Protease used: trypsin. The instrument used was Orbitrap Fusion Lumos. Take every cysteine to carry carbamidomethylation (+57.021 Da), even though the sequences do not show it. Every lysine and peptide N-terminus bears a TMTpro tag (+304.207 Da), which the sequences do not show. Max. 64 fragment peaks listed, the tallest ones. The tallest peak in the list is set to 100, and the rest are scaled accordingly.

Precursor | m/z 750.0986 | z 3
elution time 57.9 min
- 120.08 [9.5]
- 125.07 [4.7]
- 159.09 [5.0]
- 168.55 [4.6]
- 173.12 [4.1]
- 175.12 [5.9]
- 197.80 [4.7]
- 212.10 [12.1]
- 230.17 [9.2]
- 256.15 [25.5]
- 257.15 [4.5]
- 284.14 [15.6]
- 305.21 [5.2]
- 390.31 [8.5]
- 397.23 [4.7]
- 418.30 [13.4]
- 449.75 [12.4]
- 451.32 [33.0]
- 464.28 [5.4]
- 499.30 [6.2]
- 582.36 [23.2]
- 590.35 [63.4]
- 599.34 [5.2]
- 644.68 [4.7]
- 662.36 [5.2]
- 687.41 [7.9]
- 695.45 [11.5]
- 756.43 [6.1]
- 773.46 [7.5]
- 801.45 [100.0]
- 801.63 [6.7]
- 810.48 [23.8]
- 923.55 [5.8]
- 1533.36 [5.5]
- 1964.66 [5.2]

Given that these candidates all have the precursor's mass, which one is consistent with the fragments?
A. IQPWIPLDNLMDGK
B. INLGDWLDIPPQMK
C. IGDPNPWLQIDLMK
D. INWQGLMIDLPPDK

C, i.e. IGDPNPWLQIDLMK.

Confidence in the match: 0.99
Assignments: {"801.45": "b5", "590.35": "b3", "451.32": "y1", "256.15": "internal PW-CO", "810.48": "y4", "582.36": "y2", "284.14": "internal PW", "418.30": "b1", "212.10": "internal PN", "695.45": "y3", "390.31": "a1", "687.41": "b4", "773.46": "a5", "923.55": "y5", "159.09": "immonium W", "397.23": "y4-NH3 2+"}